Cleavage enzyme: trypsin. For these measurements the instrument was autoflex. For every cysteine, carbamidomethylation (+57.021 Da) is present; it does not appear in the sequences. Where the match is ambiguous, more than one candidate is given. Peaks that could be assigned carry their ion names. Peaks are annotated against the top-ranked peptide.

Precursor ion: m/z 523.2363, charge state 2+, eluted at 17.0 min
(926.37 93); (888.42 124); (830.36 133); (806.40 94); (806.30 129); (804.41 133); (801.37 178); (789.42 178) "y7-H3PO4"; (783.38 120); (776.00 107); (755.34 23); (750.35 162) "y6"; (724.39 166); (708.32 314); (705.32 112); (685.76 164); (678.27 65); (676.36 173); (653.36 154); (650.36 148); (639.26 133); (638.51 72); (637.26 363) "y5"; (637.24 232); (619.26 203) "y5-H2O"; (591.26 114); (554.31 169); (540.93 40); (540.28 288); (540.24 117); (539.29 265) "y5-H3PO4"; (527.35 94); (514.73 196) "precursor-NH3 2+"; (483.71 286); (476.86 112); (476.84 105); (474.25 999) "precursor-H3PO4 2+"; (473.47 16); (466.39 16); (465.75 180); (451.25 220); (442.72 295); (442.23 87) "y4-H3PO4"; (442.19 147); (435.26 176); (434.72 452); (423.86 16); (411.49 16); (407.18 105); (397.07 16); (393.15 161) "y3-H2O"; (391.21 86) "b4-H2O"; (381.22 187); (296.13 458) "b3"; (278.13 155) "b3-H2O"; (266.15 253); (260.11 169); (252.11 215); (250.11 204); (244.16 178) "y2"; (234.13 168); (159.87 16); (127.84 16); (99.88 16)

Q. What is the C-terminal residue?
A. K = lysine.

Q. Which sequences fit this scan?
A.
1. GTHLPES(ph)PK, probability 99%

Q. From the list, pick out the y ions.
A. y2, y5 and y6.